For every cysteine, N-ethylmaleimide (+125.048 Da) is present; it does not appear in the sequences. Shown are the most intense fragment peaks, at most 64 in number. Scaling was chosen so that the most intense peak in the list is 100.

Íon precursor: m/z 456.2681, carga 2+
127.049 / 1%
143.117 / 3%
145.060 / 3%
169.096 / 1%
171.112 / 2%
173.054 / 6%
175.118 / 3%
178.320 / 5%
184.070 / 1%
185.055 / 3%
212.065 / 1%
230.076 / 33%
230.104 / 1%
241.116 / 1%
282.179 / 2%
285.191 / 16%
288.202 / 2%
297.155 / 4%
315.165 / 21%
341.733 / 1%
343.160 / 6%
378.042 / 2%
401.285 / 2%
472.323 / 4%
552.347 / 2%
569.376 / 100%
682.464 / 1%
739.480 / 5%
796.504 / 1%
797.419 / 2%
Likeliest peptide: N[Deamidated]GGLPALLR
Confidence: very strong, 99%
Other possibilities: none
Molecular formula: C40H70N12O12
Calculated mass: 910.5236 Da
Precursor error: -2.2 ppm
Intensity explained: 92%
Cleavages seen: 8 of 8
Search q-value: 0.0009
Precursor neutral mass: 910.522 Da
Residues the ladder does not order: none
Peak assignments:
127.049 / 1% "n/a"
143.117 / 3% "int GL-CO"
145.060 / 3% "a2+"
169.096 / 1% "int PA"
171.112 / 2% "int GL"
173.054 / 6% "b2+"
175.118 / 3% "y1+"
178.320 / 5% "n/a"
184.070 / 1% "n/a"
185.055 / 3% "n/a"
212.065 / 1% "b3-H2O+"
230.076 / 33% "b3+"
230.104 / 1% "n/a"
241.116 / 1% "n/a"
282.179 / 2% "int LPA"
285.191 / 16% "y5++"
288.202 / 2% "y2+"
297.155 / 4% "n/a"
315.165 / 21% "a4+"
341.733 / 1% "y6++"
343.160 / 6% "b4+"
378.042 / 2% "n/a"
401.285 / 2% "y3+"
472.323 / 4% "y4+"
552.347 / 2% "y5-NH3+"
569.376 / 100% "y5+"
682.464 / 1% "y6+"
739.480 / 5% "y7+"
796.504 / 1% "y8+"
797.419 / 2% "n/a"

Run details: The study covers Yarrowia lipolytica and Rhodotorula toruloides. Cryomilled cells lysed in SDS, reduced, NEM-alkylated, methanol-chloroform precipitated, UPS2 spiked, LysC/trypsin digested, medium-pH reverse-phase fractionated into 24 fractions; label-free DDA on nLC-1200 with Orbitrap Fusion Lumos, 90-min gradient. The sample: strain: IFO0880; material: cells; method: label-free data-dependent acquisition, Orbitrap Fusion Lumos. The protease used was trypsin. The data were collected using HCD fragmentation.